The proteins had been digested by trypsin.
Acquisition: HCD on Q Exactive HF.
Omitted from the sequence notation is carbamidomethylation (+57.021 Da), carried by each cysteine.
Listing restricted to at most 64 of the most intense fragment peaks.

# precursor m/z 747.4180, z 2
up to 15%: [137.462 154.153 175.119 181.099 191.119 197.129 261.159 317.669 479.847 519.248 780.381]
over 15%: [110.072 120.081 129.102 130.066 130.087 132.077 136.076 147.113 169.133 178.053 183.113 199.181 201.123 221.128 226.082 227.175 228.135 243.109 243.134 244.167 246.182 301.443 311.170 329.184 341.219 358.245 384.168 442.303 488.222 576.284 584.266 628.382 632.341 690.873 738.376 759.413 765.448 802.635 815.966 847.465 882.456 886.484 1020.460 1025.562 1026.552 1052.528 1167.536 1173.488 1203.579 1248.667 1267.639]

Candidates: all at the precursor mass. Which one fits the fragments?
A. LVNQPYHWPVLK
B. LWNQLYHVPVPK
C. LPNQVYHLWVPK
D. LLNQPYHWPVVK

It is D, LLNQPYHWPVVK. b and y ions with a match: 2 for A, 3 for B, 3 for C and 12 for D.

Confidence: 0.99
Fragment annotation:
- y_8, 1025.562
- y_1, 147.113
- y_1-H2O, 129.102
- imm(H), 110.072
- a_2, 199.181
- y_4, 442.303
- b_2, 227.175
- y_2, 246.182
- y_1-NH3, 130.087
- y_5, 628.382
- y_10, 1267.639
- int. PYHW, 584.266
- b_3, 341.219
- imm(Y), 136.076
- y_11²⁺, 690.873
- b_10, 1248.667
- y_6, 765.448
- b_8, 1052.528
- int. PYHWPV, 780.381